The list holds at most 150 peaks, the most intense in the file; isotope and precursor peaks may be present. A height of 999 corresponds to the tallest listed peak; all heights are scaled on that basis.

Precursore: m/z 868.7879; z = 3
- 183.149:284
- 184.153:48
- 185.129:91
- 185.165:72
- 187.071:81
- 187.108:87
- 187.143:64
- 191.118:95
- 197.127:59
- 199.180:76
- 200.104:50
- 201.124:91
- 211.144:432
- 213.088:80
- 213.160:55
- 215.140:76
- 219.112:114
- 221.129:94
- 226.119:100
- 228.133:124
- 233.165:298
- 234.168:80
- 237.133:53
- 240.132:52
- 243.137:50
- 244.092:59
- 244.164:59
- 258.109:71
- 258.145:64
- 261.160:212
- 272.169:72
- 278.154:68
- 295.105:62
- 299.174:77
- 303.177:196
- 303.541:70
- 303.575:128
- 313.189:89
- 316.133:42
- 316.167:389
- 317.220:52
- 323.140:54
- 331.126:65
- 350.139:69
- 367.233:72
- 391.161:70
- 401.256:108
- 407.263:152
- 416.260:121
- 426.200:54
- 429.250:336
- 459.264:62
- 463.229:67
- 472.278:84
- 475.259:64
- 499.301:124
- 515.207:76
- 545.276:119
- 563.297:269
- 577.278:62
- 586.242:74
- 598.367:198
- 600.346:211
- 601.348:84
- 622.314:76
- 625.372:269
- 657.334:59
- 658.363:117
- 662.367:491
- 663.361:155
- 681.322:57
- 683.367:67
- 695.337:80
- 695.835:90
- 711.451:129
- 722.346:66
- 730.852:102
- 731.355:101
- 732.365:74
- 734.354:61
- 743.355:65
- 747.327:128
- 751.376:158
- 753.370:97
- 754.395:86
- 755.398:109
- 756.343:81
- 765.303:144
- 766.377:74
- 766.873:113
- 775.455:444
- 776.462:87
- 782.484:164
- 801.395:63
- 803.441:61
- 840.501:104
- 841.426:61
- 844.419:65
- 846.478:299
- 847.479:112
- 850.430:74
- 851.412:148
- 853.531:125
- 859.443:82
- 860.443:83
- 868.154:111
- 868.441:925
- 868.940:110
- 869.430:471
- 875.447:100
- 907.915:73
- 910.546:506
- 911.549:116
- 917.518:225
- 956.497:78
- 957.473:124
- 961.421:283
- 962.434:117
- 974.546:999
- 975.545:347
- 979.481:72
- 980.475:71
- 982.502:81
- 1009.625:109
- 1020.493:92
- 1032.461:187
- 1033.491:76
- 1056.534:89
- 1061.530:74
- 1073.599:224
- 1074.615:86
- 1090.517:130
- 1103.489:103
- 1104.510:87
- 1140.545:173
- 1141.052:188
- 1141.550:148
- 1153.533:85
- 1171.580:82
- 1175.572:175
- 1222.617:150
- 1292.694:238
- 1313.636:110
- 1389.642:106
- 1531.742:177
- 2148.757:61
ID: AFPLPVSYGQDVDAAVGAALVM[Oxidation]LQR, very high, 99%
Mods: oxidation on M22
Molecular formula: C117H186N30O35S
Theoretical neutral mass: 2603.3418 Da
Precursor error: +0.0 ppm
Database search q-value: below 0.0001
Measured neutral mass: 2603.342 Da
Explained peaks: 303.177 y2 | 416.260 y3 | 563.297 y4 | 662.367 y5 | 775.455 y6 | 846.478 y7 | 917.518 y8 | 459.264 y8^2+ | 974.546 y9 | 1073.599 y10 | 219.112 b2 | 316.167 b3 | 429.250 b4 | 625.372 b6 | 1175.572 b11 | 1531.742 b15 | 499.301 y4-CH4SO | 598.367 y5-CH4SO | 711.451 y6-CH4SO | 782.484 y7-CH4SO | 910.546 y9-CH4SO | 191.118 a2 | 401.256 a4 | 200.104 internal-GAA | 228.133 internal-AVG | 258.109 internal-DAA | 299.174 internal-AAVG | 313.189 internal-GAAL | 407.263 internal-PLPV | 776.462 y6 M+1 | 847.479 y7 M+1 | 911.549 y9-CH4SO M+1 | 975.545 y9 M+1

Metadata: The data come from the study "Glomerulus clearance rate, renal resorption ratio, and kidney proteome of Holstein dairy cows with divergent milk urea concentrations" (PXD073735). Taxonomy: Bos taurus. Sample conditions: strain: German Holstein; material: kidney cortex and medulla; medium: total mixed ration, 15% crude protein. Proteolysis: trypsin. Note that the instrument was Q Exactive HF.